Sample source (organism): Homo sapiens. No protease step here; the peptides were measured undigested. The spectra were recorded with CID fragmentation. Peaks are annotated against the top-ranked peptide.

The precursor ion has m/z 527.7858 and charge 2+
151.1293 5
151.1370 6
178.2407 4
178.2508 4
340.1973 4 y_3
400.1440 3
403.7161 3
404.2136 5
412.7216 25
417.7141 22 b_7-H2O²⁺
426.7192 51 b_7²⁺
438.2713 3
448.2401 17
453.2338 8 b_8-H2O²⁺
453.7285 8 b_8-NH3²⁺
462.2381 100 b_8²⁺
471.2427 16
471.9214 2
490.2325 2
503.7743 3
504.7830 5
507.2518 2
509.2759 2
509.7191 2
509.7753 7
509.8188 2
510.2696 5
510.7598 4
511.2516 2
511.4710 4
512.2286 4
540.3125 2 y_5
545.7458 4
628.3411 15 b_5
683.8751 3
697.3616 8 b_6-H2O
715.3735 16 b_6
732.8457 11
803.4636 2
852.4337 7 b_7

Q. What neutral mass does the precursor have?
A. Computed: 1053.557 Da. Method: (m/z − 1.00728) × 2.

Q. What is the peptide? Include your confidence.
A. TRQELSHAL
Confidence: 99%

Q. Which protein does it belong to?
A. Pre-mRNA-processing factor 19 (PRPF19, Q9UMS4), residues 99 to 107.

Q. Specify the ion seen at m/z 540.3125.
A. The peak at m/z 540.3125 is y_5: the last 5 residues (LSHAL), charge 1+.